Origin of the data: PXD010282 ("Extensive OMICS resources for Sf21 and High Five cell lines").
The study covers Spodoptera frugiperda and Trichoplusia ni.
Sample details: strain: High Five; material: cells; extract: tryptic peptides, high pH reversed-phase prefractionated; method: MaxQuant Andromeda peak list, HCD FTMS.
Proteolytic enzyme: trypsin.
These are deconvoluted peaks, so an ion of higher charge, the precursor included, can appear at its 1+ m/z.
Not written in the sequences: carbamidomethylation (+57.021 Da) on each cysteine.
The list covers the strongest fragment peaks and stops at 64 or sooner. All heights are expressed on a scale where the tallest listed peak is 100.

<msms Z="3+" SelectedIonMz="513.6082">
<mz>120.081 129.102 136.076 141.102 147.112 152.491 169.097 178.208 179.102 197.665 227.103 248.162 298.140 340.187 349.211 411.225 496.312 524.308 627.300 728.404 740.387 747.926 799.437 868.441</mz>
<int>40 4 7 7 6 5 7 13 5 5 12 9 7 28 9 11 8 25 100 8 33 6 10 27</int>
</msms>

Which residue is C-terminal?
Lysine, symbol K.

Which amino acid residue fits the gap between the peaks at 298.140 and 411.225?
With a residue mass of 113.084, leucine or isoleucine (L/I) matches the gap of 113.085.

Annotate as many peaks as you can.
y1 +K (147.112) | y2 +T (248.162) | y3 +T (349.211) | y5 +DY (627.300) | y6 +I (740.387) | y8 +GA (868.441) | b2 +AP (169.097) | b3 +E (298.140) | b4 +L (411.225) | b5 +I (524.308) | b7 +FG (728.404) | b8 +A (799.437) | y1-H2O (129.102) | a2 (141.102) | a5 (496.312) | int(PE) (227.103) | int(PEL) (340.187) | Imm-F (120.081) | Imm-Y (136.076)

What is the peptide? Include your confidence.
{"APELIFGAIDYTTK": "99%"}

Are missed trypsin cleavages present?
None present.

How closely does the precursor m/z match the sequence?
0.0 ppm, based on a calculated m/z of 513.6082.